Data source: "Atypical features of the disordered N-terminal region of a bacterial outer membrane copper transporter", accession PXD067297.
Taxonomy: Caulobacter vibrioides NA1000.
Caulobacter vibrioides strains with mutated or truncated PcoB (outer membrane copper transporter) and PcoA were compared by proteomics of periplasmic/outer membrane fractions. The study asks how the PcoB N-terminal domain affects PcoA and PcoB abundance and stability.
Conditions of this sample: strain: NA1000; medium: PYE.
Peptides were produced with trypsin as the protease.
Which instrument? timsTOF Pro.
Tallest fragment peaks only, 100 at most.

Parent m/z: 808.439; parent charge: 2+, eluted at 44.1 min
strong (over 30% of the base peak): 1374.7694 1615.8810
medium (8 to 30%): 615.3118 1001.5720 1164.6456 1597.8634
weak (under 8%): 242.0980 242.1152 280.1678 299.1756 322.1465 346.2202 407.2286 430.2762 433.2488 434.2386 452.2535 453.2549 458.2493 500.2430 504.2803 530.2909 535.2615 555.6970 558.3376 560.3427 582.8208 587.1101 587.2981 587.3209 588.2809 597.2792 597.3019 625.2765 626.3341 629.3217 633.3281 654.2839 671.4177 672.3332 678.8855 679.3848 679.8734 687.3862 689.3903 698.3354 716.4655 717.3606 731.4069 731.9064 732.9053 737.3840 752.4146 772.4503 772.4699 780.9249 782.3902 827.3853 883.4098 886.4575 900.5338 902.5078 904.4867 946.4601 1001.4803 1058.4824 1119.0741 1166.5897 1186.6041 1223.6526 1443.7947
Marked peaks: 242.12 (b3); 430.28 (y4); 434.24 (b5-H2O); 452.25 (b5); 558.34 (y5); 582.82 (y10 2+); 587.32 (a6); 597.30 (b6-H2O); 615.31 (b6); 671.42 (y6); 678.89 (y12-H2O 2+); 679.38 (y12-NH3 2+); 731.41 (y13 2+); 731.91 (y13 2+ 13C); 772.47 (y7); 827.39 (b8-NH3); 900.53 (y8); 1001.57 (y9); 1164.65 (y10); 1186.60 (b11); 1374.77 (y12); 1443.79 (y13-H2O); 1615.88 (precursor)
Call: GPSPLYTQTLQALAR
Estimated confidence: very strong
Modifications: none | Intensity explained: 74% | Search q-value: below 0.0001 | Source protein: UvrABC system protein A (uvrA, A0A0H3CB72) | Protein positions: 321-335 | Stretches of unproven order: G1-P2, P4-L5, A12-R15